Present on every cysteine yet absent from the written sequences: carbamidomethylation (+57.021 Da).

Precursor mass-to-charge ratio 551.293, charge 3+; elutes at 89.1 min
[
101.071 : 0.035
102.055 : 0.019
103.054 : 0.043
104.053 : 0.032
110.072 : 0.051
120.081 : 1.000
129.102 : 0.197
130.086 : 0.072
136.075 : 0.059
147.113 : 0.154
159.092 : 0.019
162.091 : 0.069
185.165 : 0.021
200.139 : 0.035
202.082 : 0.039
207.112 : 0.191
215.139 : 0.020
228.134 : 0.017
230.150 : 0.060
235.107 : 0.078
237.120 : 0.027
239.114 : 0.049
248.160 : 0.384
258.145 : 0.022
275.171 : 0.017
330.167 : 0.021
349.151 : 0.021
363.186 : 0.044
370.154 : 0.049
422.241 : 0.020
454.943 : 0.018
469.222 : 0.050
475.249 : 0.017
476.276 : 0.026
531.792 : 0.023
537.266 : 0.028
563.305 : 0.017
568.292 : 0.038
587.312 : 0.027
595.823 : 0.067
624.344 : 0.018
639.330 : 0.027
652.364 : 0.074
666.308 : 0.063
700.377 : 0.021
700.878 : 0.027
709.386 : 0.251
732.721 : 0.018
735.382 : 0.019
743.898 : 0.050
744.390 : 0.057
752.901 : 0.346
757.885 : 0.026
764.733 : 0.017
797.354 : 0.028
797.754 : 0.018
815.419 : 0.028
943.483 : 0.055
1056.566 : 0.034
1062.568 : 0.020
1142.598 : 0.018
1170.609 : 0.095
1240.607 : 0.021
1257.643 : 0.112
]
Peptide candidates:
* FSNLQIRETSLDTK	very strong
PTMs: none
Explained intensity: 72%
Bonds covered: 11 of 13
Species: Homo sapiens
Precursor neutral mass: 1650.857 Da
Order not shown by the fragments: R7-T9
Fragment assignments: [(101.07, "Imm-Q"), (102.06, "Imm-E"), (120.08, "Imm-F"), (129.10, "y1-H2O"), (130.09, "y1-NH3"), (147.11, "y1"), (200.14, "internal NL-CO"), (202.08, "internal SN"), (207.11, "a2"), (228.13, "internal NL"), (230.15, "y2-H2O"), (235.11, "b2"), (248.16, "y2"), (330.17, "internal LDT"), (349.15, "b3"), (363.19, "y3"), (475.25, "y8++"), (476.28, "y4"), (531.79, "y9++"), (563.31, "y5"), (587.31, "y10-NH3++"), (595.82, "y10++"), (652.36, "y11++"), (700.38, "y12-H2O++"), (700.88, "y12-NH3++"), (709.39, "y12++"), (743.90, "y13-H2O++"), (752.90, "y13++"), (1062.57, "y9")]

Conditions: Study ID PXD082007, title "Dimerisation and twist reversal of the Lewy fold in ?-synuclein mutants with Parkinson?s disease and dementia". The origin of the sample is Homo sapiens. Peptides were produced with trypsin as the protease. Fragmentation mode: HCD.